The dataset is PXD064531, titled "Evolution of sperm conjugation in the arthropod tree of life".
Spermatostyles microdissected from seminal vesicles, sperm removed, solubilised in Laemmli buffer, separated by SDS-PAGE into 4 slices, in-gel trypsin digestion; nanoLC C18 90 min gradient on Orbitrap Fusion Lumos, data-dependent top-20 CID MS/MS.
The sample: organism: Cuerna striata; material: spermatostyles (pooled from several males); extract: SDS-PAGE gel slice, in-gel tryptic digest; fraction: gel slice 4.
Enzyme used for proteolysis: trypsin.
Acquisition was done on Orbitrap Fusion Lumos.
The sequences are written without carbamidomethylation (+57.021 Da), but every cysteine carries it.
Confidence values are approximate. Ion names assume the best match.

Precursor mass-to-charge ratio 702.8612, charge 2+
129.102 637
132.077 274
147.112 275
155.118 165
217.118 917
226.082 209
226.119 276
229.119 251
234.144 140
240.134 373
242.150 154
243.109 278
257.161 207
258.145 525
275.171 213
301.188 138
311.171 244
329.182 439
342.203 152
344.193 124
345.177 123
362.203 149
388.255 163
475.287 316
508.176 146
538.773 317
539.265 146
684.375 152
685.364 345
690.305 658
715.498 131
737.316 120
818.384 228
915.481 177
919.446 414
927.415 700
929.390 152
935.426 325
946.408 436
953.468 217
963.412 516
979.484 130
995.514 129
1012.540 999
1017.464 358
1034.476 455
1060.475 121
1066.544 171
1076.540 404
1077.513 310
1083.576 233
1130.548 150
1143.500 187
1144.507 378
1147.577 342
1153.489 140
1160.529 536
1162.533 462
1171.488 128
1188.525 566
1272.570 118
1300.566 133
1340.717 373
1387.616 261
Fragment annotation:
y1: 147.11
y2: 275.17
y3: 388.26
y9: 979.48
y10: 1076.54
y10^2+: 538.77
y11: 1147.58
b2: 258.15
b3: 329.18
b10: 1017.46
b11: 1130.55
y1-H2O: 129.10
y2-H2O: 257.16
y10-CH4SO: 1012.54
y11-CH4SO: 1083.58
b2-H2O: 240.13
b3-H2O: 311.17
b10-CH4SO: 953.47
a3: 301.19
int(APG): 226.12
First choice: KEAPGM[Oxidation]NTTALQK
Match confidence: high
Calculated monoisotopic mass: 1403.7079 Da | Precursor mass error: -0.0 ppm | Bond coverage: 6 of 12 | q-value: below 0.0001 | Measured neutral mass: 1403.708 Da